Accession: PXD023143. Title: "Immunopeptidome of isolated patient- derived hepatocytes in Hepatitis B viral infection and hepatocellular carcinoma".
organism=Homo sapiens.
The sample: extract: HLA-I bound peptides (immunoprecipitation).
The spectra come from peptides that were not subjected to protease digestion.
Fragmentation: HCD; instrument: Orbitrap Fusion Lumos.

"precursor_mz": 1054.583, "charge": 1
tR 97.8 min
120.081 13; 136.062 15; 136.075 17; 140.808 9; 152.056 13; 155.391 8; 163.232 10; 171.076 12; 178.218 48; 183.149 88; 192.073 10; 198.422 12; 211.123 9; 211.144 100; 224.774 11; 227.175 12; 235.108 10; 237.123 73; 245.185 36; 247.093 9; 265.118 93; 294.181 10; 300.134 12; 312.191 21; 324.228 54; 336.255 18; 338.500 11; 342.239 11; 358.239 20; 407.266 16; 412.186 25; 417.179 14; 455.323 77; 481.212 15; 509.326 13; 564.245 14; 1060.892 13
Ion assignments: b2 = 265.118, y4 = 455.323, a2 = 237.123, int(PLL) = 324.228, y2 = 245.185, b3 = 412.186, int(TPL) = 312.191, imm(Y) = 136.075, b4-H2O = 481.212, imm(F) = 120.081, y2-H2O = 227.175, int(TPL-H2O) = 294.181
Potential peptides:
1. TYFSTPLLL 98%
PTMs: none
Chemical formula: C52H79N9O14
Calculated monoisotopic mass: 1053.5746 Da
Share of listed intensity explained: 47%
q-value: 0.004
Species: Homo sapiens